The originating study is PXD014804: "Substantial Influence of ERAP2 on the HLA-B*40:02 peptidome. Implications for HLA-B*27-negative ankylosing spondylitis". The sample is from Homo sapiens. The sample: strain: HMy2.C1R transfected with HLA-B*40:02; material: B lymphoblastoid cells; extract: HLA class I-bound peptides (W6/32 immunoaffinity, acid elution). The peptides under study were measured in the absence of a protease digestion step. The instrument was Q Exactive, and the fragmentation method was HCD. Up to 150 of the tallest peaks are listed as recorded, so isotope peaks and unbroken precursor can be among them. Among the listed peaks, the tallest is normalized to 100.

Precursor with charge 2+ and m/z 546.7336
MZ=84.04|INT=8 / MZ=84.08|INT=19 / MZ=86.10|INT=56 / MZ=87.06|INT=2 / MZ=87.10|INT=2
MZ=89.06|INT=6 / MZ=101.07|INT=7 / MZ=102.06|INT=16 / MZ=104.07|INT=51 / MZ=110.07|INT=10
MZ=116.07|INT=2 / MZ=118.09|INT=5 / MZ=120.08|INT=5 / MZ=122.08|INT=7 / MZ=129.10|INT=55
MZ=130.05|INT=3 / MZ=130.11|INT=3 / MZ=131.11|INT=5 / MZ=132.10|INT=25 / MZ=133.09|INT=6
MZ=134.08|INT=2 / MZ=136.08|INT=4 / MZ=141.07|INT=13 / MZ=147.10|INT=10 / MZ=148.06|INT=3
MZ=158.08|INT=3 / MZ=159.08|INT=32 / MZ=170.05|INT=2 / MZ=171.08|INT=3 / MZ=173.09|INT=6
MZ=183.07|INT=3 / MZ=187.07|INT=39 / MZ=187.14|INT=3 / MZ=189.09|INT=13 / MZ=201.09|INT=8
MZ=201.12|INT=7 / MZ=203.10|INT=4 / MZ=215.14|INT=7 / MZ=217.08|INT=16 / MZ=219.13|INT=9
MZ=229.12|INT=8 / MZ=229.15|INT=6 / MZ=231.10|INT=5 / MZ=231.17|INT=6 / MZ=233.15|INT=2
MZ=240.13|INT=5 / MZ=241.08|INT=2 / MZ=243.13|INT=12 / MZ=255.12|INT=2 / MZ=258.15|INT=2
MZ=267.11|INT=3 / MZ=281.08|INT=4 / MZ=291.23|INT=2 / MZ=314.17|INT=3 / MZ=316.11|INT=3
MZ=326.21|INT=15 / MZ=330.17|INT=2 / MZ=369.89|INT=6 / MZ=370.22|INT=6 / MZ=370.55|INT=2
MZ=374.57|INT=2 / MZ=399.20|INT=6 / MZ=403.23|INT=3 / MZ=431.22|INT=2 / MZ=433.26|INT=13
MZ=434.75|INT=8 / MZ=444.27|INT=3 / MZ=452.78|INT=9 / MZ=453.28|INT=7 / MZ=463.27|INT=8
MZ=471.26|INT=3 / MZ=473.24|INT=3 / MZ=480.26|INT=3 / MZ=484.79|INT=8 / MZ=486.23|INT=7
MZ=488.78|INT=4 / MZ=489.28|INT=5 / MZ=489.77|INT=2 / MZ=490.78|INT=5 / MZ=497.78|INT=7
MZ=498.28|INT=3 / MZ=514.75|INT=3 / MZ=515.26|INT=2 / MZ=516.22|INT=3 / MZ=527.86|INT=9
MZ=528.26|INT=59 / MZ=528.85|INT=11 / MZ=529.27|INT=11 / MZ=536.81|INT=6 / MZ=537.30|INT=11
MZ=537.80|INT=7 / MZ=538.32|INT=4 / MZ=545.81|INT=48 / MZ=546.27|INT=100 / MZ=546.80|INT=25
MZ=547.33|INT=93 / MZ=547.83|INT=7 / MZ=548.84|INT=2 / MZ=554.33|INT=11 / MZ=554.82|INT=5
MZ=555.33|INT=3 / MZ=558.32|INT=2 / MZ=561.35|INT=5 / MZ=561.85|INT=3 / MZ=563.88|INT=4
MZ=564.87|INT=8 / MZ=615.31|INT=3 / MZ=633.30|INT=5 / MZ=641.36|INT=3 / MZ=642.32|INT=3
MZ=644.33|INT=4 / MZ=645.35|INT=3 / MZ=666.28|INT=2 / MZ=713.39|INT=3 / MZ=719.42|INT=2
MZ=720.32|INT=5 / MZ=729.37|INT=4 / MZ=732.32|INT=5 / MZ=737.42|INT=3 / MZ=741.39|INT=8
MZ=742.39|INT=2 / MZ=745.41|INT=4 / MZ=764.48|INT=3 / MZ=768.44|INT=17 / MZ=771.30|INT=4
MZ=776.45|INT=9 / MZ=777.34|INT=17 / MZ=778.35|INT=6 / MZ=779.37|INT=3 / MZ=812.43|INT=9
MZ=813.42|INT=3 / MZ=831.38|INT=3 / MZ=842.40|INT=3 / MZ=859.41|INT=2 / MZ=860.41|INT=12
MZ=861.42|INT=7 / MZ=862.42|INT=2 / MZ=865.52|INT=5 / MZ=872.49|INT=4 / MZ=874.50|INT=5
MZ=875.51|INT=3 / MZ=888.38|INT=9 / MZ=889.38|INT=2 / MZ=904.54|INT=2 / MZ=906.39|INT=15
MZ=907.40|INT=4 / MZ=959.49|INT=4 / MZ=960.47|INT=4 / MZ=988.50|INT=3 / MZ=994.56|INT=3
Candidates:
- GEEGSFSHGSV: 99%
Bond coverage: 7 of 10; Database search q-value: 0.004; Organism: Homo sapiens; Stretches of unproven order: G1-E2, H8-S10
Fragment matches:
| m/z | ion |
|---|---|
| 118.09 | y1 |
| 399.20 | y4 |
| 486.23 | y5 |
| 633.30 | y6 |
| 720.32 | y7 |
| 777.34 | y8 |
| 906.39 | y9 |
| 187.07 | b2 |
| 316.11 | b3 |
| 888.38 | y9-H2O |
| 159.08 | a2 |
| 84.04 | E-H2O immonium |
| 102.06 | E immonium |
| 110.07 | H immonium |
| 120.08 | F immonium |
| 778.35 | y8+i |
| 889.38 | y9-H2O+i |
| 907.40 | y9+i |
Looks chimeric with: GEKGTGKTLSL [z=2] - y1 132.10, y2 219.13, b5 473.24, y8 776.45, b9 872.49, y9 904.54